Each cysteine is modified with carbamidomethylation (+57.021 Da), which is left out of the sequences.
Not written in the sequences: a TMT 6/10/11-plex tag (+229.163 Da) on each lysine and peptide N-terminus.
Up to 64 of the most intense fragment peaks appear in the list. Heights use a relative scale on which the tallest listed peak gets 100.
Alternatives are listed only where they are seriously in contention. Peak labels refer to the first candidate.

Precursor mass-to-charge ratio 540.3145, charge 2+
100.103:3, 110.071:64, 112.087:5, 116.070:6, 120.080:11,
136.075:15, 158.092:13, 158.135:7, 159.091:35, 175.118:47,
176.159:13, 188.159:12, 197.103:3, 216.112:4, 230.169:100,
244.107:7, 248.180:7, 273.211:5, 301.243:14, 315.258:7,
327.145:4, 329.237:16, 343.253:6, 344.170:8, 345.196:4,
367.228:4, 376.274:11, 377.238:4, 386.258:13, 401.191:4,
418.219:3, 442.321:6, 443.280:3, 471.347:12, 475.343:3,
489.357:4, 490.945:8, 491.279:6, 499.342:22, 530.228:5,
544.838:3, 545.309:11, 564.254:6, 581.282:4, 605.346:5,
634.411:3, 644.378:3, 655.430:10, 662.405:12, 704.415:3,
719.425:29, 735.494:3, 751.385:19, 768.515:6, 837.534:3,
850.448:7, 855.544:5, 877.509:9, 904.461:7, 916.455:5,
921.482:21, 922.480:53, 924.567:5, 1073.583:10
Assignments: y1 +R 175.118; y3 +GW 418.219; y4 +Y 581.282; y6 +GI 751.385; b1 +V 329.237; b2 +G 386.258; b3 +I 499.342; b4 +Y 662.405; b5 +G 719.425; y1-NH3 158.092; y2-NH3 344.170; y3-NH3 401.191; y4-NH3 564.254; a1 301.243; a3 471.347; a4 634.411; R-NH3 immonium 112.087; Y immonium 136.075; W immonium 159.091; cleaved tag 230.169
Candidate: VGIYGWR (confidence 99%)
Modified residues: only the fixed ones; Elemental formula: C49[13C]4H79N12[15N]O11; Precursor error: +1.7 ppm; Matched intensity: 50%; Bond coverage: 6 of 6; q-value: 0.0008; From protein: Gamma-sarcoglycan (NEMVEDRAFT_v1g246044, A7SLK0); Location: 25-31; Order taken from the database: none

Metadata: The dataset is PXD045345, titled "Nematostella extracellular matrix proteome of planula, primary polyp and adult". Sample source (organism): Nematostella vectensis. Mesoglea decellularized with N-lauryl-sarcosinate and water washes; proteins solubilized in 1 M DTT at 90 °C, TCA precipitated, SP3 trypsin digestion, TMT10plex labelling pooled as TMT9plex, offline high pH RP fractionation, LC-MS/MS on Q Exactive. Sample conditions: material: decellularized mesoglea (extracellular matrix). Digestion: trypsin. The experiment used Q Exactive as its mass spectrometer.